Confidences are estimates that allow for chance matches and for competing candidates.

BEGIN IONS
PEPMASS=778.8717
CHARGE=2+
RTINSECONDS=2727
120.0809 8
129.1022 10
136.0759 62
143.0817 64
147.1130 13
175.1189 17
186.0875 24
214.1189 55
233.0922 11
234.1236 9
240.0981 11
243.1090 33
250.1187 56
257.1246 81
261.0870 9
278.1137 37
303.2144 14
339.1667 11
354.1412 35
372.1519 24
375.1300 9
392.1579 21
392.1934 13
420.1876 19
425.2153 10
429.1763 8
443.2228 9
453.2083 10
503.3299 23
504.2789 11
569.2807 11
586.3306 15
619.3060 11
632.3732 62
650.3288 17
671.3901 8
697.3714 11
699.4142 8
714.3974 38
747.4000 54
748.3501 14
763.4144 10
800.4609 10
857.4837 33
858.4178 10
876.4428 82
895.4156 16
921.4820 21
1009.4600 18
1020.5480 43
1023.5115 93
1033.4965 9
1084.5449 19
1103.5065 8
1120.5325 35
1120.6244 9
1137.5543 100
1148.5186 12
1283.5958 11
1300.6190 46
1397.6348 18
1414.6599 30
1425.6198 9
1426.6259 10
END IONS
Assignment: (carb)-VNYNFEDETVRK (prob. 0.99)
Monoisotopic mass: 1555.7267 Da
Intensity explained: 60%
Protein match: 2'-5'-oligoadenylate synthase 2 (OAS2, P29728)
Ion assignments: 147.1130 -> y1, 303.2144 -> y2, 503.3299 -> y4, 632.3732 -> y5, 747.4000 -> y6, 876.4428 -> y7, 1023.5115 -> y8, 1137.5543 -> y9, 569.2807 -> y9^2+, 1300.6190 -> y10, 1414.6599 -> y11, 143.0817 -> b1, 257.1246 -> b2, 420.1876 -> b3, 129.1022 -> y1-H2O, 1120.5325 -> y9-NH3, 1283.5958 -> y10-NH3, 1397.6348 -> y11-NH3, 240.0981 -> b2-NH3, 392.1934 -> a3, 250.1187 -> int NY-CO, 278.1137 -> int NY, 392.1579 -> int NYN, 120.0809 -> imm F, 136.0759 -> imm Y

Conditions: The sample derives from Homo sapiens. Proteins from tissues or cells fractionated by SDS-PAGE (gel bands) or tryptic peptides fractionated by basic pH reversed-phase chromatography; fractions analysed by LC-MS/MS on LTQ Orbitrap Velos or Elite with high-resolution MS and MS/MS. Proteins were proteolysed with trypsin. Ions fragmented via HCD.